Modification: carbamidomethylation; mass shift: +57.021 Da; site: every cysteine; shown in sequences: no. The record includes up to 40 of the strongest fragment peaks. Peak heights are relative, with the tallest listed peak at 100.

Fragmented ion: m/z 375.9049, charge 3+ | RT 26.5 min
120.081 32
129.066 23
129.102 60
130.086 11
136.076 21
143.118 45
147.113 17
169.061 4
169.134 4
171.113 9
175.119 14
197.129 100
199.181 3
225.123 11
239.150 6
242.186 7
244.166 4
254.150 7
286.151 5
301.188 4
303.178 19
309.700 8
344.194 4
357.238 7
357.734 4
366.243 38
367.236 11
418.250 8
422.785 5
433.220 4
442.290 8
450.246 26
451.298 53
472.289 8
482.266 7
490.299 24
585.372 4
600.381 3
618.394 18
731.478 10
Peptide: [-17.0265]-QIGIIKTNKK [secure]
Mods: cyclisation to pyroglutamate on the N-terminus
Error: +1.0 ppm
Share of listed intensity explained: 70%
Cleavages seen: 6 of 9
Precursor neutral mass: 1124.693 Da
Order taken from the database: Q1-I2, T7-K9
Fragment assignments: y1-H2O = 129.102; y1-NH3 = 130.086; int. IG-CO = 143.118; y1 = 147.113; int. IG = 171.113; a2 = 197.129; b2 = 225.123; int. IK = 242.186; a3 = 254.150; y5-NH3++ = 301.188; y5++ = 309.700; int. KTN = 344.194; y6-H2O++ = 357.238; y6++ = 366.243; y7++ = 422.785; y8-H2O++ = 442.290; y8++ = 451.298; y4-H2O = 472.289; y4 = 490.299; y5-H2O = 600.381; y5 = 618.394; y6 = 731.478

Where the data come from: Sample source (organism): Homo sapiens. The sample: strain: HEK293T; medium: DMEM with 10% fetal calf serum and 2 mM glutamine; method: Q Exactive, HCD, label-free. Proteins were proteolysed with trypsin. The data were collected using HCD fragmentation.